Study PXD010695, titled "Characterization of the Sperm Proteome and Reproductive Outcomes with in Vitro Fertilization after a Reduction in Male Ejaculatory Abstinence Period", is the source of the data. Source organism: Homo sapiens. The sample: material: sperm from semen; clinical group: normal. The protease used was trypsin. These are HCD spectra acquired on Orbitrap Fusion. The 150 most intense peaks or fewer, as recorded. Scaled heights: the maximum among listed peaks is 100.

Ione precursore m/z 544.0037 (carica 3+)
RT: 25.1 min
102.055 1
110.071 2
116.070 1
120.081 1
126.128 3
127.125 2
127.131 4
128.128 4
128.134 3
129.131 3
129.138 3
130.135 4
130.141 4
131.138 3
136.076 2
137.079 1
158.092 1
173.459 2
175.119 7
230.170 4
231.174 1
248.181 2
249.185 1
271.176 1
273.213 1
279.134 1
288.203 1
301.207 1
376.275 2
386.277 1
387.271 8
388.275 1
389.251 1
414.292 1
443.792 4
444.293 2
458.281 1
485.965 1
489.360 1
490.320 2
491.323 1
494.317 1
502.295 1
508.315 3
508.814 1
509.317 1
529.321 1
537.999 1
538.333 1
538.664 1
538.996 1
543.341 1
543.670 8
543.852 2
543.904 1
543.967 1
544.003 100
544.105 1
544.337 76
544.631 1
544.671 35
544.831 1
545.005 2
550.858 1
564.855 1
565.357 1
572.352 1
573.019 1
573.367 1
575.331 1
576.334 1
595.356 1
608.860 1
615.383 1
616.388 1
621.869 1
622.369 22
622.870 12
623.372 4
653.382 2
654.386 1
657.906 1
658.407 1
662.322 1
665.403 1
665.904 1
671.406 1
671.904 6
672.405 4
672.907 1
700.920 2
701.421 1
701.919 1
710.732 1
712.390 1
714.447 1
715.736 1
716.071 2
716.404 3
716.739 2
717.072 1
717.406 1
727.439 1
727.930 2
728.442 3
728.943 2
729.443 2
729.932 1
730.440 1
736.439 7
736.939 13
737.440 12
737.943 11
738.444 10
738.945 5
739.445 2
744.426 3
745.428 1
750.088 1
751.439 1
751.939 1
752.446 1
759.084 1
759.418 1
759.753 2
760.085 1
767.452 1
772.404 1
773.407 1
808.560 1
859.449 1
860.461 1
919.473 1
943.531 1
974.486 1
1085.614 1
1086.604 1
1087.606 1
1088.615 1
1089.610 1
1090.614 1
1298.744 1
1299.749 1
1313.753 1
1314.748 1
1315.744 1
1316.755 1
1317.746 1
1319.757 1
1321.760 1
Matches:
* (tmt)-ALK(tmt)DEIDVLR - near certain, 99%
PTMs: a TMT 6/10/11-plex tag on the N-terminus and a TMT 6/10/11-plex tag on K3; Chemical formula: C67[13C]8H130N16[15N]2O21; Monoisotopic mass: 1628.9867 Da; Precursor mass error: +1.6 ppm; Cleavages seen: 9 of 9; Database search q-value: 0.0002; Taxon: Homo sapiens; Observed mass: 1628.989 Da
Identified fragments:
102.06  immonium E
126.13  tag reporter
127.13  tag reporter
127.13  tag reporter
128.13  tag reporter
128.13  tag reporter
129.13  tag reporter
129.14  tag reporter
130.14  tag reporter
130.14  tag reporter
131.14  tag reporter
158.09  y1-NH3
175.12  y1
230.17  cleaved tag
231.17  cleaved tag isotope
271.18  y2-NH3
273.21  a1
288.20  y2
301.21  b1
386.28  b3++
387.27  y3
388.28  y3 isotope
414.29  b2
443.79  b4++
444.29  b4++ isotope
502.30  y4
508.32  b5++
508.81  b5++ isotope
509.32  b5++ 2nd isotope
538.00  parent-H2O+++
538.33  parent-H2O+++ isotope
538.66  parent-H2O+++ 2nd isotope
539.00  parent-H2O+++ 3rd isotope
544.00  parent+++
544.34  parent+++ isotope
544.67  parent+++ 2nd isotope
545.01  parent+++ 3rd isotope
564.86  b6++
565.36  b6++ isotope
608.86  y8++
615.38  y5
616.39  y5 isotope
622.37  b7++
622.87  b7++ isotope
623.37  b7++ 2nd isotope
665.40  y9++
665.90  y9++ isotope
671.90  b8++
672.41  b8++ isotope
672.91  b8++ 2nd isotope
728.44  b9++
728.94  b9++ isotope
729.44  b9++ 2nd isotope
744.43  y6
745.43  y6 isotope
859.45  y7